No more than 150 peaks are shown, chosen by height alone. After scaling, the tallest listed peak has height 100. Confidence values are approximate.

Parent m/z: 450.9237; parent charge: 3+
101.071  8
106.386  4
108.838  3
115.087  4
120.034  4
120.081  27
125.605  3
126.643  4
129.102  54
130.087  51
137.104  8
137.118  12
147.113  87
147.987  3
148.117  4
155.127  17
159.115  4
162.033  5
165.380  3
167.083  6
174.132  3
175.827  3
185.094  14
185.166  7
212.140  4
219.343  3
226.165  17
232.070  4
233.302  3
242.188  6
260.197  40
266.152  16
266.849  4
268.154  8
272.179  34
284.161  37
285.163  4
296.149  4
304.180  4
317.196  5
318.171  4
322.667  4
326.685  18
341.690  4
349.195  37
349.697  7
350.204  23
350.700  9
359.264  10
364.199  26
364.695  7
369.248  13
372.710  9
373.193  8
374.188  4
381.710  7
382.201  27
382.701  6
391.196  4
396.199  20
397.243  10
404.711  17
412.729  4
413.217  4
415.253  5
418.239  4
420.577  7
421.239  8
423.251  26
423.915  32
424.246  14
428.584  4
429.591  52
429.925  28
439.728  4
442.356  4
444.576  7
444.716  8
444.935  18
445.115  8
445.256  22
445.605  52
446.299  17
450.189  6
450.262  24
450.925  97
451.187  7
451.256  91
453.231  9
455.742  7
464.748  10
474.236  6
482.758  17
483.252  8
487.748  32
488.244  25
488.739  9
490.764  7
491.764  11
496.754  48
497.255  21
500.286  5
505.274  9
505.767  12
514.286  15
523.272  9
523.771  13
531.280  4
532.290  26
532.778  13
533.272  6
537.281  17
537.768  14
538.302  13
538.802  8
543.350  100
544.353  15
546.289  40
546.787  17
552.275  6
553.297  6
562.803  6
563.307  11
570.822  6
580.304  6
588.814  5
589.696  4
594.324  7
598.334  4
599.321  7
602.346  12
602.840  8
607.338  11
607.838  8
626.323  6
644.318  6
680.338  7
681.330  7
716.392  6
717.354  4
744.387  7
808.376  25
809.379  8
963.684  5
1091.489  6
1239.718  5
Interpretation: M[+15.9949]KRTFQPSVLK (prob. 0.99)
Modified residues: oxidation on M1
Formula: C60H103N17O16S
Theoretical neutral mass: 1349.7489 Da
Bonds covered: 5 of 10
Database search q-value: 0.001
Species: Escherichia coli
Observed mass: 1349.749 Da
Fragment annotation: 543.350 y5, 450.925 precursor 3+, 451.256 precursor 3+ isotope, 147.113 y1, 129.102 y1-H2O, 429.591 precursor-CH4SO 3+, 130.087 y1-NH3, 496.754 b8 2+, 260.197 y2, 546.289 b9 2+, 284.161 int(PSV), 272.179 y5 2+, 487.748 b8-H2O 2+, 429.925 precursor-CH4SO 3+ isotope, 120.081 F immonium, 488.244 b8-NH3 2+, 445.256 precursor-NH3 3+, 497.255 b8 2+ isotope, 396.199 b6-NH3 2+, 446.299 y4, 404.711 b6 2+, 537.281 b9-H2O 2+, 546.787 b9 2+ isotope, 266.152 int(PSV-H2O), 544.353 y5 isotope, 185.094 int(PS), 537.768 b9-NH3 2+, 359.264 y3, 397.243 int(PSVL), 453.231 b7 2+, 488.739 b8-NH3 2+ isotope, 101.071 Q immonium, 444.716 b7-NH3 2+, 373.193 int(FQP), 602.840 b10 2+, 594.324 b10-NH3 2+, 167.083 int(PS-H2O), 242.188 y2-H2O, 474.236 int(TFQP), 212.140 b2-CH4SO, 148.117 y1 isotope, 285.163 int(PSV) isotope

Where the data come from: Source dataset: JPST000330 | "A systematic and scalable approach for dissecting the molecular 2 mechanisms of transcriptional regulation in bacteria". Sample origin: Escherichia coli. SILAC-labelled E. coli lysates were enriched for proteins binding immobilised promoter DNA versus scrambled DNA, digested and analysed by LC-MS/MS on an LTQ Orbitrap Elite. enzyme=trypsin. Instrument: LTQ Orbitrap Elite, HCD.